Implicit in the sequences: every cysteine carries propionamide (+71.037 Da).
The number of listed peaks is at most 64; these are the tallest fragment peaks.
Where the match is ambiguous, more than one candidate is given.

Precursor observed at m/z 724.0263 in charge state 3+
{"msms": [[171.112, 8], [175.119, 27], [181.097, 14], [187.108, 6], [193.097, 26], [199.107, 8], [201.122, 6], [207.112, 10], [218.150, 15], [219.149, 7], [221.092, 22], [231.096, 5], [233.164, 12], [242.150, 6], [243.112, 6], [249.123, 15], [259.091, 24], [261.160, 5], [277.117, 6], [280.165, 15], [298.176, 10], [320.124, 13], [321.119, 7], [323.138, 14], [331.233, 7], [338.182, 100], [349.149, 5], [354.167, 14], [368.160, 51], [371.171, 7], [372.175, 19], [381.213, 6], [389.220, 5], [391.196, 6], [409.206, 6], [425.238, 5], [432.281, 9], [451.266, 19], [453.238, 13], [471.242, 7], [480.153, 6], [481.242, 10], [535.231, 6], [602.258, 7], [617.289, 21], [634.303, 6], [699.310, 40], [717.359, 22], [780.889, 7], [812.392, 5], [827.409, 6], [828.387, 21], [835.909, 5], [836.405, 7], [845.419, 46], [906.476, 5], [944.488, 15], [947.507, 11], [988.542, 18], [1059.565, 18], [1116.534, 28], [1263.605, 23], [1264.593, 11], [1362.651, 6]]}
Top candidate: GYFIQPTVFGDVQ(-nh3)DGMTIAK
Certainty: 0.35
Fragment assignments: y2 at 218.15 | y3 at 331.23 | y4 at 432.28 | y12 at 1264.59 | y16++ at 845.42 | b2 at 221.09 | b3 at 368.16 | b4 at 481.24 | b8 at 906.48 | y2-NH3 at 201.12 | y7-H2O at 717.36 | y8-H2O at 828.39 | y16-H2O++ at 836.41 | a2 at 193.10 | PTV-H2O internal at 280.17 | PTV internal at 298.18 | FGD internal at 320.12 | FIQ internal at 389.22 | PTVFGD internal at 617.29

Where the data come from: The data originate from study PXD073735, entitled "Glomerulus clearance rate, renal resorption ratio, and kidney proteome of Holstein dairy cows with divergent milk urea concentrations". Sample from Bos taurus. Experimental condition: strain: German Holstein; material: kidney cortex and medulla; medium: total mixed ration, 15% crude protein. Protein digestion was performed with trypsin. Measurements were performed with Q Exactive HF as the instrument.